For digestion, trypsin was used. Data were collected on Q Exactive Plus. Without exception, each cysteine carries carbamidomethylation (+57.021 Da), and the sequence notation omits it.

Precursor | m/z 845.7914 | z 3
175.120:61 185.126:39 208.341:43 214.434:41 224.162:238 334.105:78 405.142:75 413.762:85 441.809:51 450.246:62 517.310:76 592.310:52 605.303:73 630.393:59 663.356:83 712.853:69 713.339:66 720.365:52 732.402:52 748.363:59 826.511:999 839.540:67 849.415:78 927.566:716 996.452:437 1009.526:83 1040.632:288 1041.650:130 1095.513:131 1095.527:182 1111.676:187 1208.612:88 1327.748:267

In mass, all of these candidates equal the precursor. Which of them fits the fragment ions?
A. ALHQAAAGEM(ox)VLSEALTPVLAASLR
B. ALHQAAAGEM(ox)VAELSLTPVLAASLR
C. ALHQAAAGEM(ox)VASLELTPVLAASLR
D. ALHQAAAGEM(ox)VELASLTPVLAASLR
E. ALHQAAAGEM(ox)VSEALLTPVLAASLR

Chosen: A (ALHQAAAGEM(ox)VLSEALTPVLAASLR). Totals of matched b and y ions: 20 for A, 16 for B, 16 for C, 16 for D and 16 for E.

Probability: 99%
Labelled peaks: 826.511: y8, 927.566: y9, 996.452: b10, 1040.632: y10, 1327.748: y13, 1111.676: y11, 1095.527: b11, 1208.612: b12, 413.762: y8^2+, 663.356: b7, 334.105: GEM(ox) internal, 849.415: b9, 517.310: y5, 405.142: AGEM(ox) internal, 712.853: b14^2+, 450.246: b4, 175.120: y1, 630.393: y6, 748.363: b15^2+, 592.310: b6, 720.365: b8, 185.126: b2